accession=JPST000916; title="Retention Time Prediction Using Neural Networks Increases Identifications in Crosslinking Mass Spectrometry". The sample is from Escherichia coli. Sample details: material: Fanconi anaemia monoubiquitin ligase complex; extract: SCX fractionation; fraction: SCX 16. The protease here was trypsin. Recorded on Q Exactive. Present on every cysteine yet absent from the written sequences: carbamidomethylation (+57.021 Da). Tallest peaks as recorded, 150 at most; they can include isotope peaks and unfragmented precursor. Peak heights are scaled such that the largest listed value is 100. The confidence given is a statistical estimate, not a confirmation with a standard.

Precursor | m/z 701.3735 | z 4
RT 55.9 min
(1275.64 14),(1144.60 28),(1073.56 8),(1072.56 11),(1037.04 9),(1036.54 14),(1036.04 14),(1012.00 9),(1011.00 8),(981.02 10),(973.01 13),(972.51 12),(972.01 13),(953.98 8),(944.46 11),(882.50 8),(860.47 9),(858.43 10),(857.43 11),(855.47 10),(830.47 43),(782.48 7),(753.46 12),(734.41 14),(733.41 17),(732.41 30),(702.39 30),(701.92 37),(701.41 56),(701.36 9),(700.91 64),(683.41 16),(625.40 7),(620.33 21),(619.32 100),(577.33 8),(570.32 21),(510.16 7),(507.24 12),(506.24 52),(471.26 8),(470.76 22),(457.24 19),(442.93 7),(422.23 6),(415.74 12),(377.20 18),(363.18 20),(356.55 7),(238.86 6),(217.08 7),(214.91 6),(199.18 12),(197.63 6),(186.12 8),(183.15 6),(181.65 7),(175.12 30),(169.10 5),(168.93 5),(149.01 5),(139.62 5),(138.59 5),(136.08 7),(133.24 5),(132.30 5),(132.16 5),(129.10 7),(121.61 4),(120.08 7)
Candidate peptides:
1) DKNVLLVDDSIVRGTTSEQIIEMAR	fairly high, 90%
PTMs: none | Formula: C118H204N34O42S | Calculated mass: 2801.4593 Da | Matched intensity: 42% | Backbone bonds with an ion: 10 of 24 | Measured neutral mass: 2801.465 Da | Order not fixed by the main ion series: D1-V4, D8-E18, M23-A24
Assigned peaks:
mz,ion
175.12,y1
217.08,int(SE)
377.20,y3
457.24,b4
506.24,y4
507.24,y4 isotope
570.32,b5
619.32,y5
620.33,y5 isotope
683.41,b6
732.41,y6
733.41,y6 isotope
782.48,b7
860.47,y7
972.01,b18 2+
972.51,b18 2+ isotope
973.01,b18 2+ 2nd isotope
1011.00,y18 2+
1036.04,b19 2+
1036.54,b19 2+ isotope
1037.04,b19 2+ 2nd isotope